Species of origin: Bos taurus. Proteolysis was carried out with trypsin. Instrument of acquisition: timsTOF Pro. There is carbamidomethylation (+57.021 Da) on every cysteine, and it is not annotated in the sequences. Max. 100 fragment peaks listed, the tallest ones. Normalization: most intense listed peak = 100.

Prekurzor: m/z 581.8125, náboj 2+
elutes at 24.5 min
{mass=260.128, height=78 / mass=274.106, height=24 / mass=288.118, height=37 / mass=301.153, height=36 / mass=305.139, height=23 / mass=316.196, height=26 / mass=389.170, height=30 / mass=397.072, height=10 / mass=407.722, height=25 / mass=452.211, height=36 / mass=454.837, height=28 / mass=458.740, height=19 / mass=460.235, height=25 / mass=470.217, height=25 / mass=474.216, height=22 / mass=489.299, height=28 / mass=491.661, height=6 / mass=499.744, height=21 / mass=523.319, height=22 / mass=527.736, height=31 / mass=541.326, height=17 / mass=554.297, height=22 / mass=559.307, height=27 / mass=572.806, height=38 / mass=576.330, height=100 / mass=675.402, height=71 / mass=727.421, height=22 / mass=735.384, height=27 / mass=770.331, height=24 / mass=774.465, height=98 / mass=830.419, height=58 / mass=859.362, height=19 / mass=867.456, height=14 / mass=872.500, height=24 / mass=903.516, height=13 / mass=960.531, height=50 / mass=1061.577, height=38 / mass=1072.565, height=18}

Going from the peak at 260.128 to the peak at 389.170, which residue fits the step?
Peak-to-peak difference 129.042; matches glutamate (E), residue mass 129.043.

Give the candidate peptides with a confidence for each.
TTGEVVSGVVSK, probability 0.90

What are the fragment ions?
y6 (576.330); y8 (774.465); b3 (260.128); y7 (675.402); b9 (830.419); y10 (960.531); precursor-H2O^2+ (572.806); y11 (1061.577); int TGE (288.118); b4 (389.170); y5 (489.299); y6-NH3 (559.307); b5-H2O (470.217); y9 (903.516)